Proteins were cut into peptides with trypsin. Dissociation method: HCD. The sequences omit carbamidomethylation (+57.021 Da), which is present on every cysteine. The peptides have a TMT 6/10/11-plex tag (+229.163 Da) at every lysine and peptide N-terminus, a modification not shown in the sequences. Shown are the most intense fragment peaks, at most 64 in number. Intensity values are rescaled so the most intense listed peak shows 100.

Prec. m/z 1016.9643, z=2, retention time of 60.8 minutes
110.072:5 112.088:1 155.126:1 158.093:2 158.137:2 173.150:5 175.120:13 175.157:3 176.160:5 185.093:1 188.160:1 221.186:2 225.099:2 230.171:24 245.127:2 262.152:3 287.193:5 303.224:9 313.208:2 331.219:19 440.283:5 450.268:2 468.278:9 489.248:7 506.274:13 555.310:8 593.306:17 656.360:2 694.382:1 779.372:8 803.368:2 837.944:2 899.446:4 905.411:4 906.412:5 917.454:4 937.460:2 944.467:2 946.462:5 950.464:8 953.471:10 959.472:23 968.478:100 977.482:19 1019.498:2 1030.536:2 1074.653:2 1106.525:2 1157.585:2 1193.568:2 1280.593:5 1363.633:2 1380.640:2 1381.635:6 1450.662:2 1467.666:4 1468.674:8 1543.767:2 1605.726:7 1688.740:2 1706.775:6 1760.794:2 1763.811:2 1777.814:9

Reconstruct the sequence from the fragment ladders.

A neutral mass of 2031.914 Da follows from the precursor at m/z 1016.9643 with charge 2+.

Start at 19.018 (water plus a proton) and follow the y series from the C-terminus:
y1 175.120: +156.102 = R
y2 262.152: +87.032 = S
y4 506.274: +244.122 = a gap that could be F + P, or L/I + M
y5 593.306: +87.032 = S
y? 779.372: +186.066 = a gap that could be W, or A + D, or E + G
Spacing between the final y ion and MH+: 1253.55 = a stretch of undetermined residues

In the b series, reading runs from the N-terminus and begins at a proton (1.007):
b1 331.219: +330.212 = T with the terminal +229.16
b2 468.278: +137.059 = H
b3 555.310: +87.032 = S
b4 656.360: +101.050 = T
b? 917.454: +261.094 = a gap that could be C(+57.02) + T, or F + N, or M(+15.99) + N
b? 1030.536: +113.082 = L/I

Between the cleavages of b 1030.536 and y 779.372, by the precursor mass: 224.02 = a stretch of undetermined residues

The steps fix THST<261.094>L<224.02><186.066>S<244.122>SR, where a mass stands for residues that they leave open. Read L as L or I.

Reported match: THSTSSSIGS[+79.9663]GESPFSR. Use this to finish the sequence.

SSS accounts for the 261.094 gap (calc. 261.096).
GS[+79.9663] accounts for the 224.02 gap (calc. 224.020).
GE accounts for the 186.066 gap (calc. 186.064).
PF accounts for the 244.122 gap (calc. 244.121).
Whole peptide: calculated 2031.910 Da, measured 2031.914.

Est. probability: 0.98
Assignments: {"y1": 175.120, "y2": 262.152, "y4": 506.274, "y5": 593.306, "y7": 779.372, "b1": 331.219, "b2": 468.278, "b3": 555.310, "b4": 656.360, "b7": 917.454, "b8": 1030.536, "y1-NH3": 158.093, "y2-NH3": 245.127, "y4-NH3": 489.248, "y9-H3PO4": 905.411, "y14-H3PO4": 1380.640, "y15-H3PO4": 1467.666, "b2-H2O": 450.268, "b7-H2O": 899.446, "a1": 303.224, "a2": 440.283, "imm H": 110.072, "imm R-NH3": 112.088, "intact tag": 230.171, "y9-H3PO4 isotope": 906.412}